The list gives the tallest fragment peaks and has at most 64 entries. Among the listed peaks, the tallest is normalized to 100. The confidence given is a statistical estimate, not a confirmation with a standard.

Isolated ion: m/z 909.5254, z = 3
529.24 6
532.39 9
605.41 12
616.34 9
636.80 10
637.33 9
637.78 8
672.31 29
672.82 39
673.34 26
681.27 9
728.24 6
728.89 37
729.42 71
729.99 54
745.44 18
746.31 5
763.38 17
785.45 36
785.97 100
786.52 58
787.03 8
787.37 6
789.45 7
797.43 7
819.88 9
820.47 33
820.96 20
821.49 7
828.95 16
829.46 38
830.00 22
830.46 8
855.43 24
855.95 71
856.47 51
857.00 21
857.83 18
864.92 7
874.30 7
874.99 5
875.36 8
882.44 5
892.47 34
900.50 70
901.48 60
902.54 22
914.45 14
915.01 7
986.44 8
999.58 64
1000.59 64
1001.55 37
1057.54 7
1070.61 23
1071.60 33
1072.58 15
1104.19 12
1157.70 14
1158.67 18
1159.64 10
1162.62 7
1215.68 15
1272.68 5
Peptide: (+304.21)-QVPDSSGLLAALLSAVPVTVVETR
Posterior probability: 90%
Other contenders: none in contention
PTMs: a TMTpro tag on the N-terminus
Molecular formula: C115[13C]7H209N29[15N]2O38
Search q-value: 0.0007
Source protein: 4'-phosphopantetheinyl transferase entD (KY5_0438, A0A291Q1T9)
Order taken from the database: Q1-V2, P3-L9, A11-L12, P17-R24
Peak assignments: 532.39 b2; 728.24 y14^2; 729.42 b12^2; 763.38 y15^2; 785.45 b13^2; 819.88 y16^2 or b14-H2O^2; 829.46 b14^2; 882.44 y8-H2O; 900.50 y8; 914.45 b16^2; 999.58 y9; 1070.61 y10; 1157.70 y11; 1272.68 b10

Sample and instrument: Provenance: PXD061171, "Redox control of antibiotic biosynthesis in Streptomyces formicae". Sample origin: Streptomyces formicae. Sample conditions: material: whole-cell biomass; medium: SFM agar; time: 5 days growth. Proteins were proteolysed with trypsin. MS2 spectra: CID, acquired on Orbitrap Eclipse. Fragment masses are of low resolution, good to about 0.5 m/z.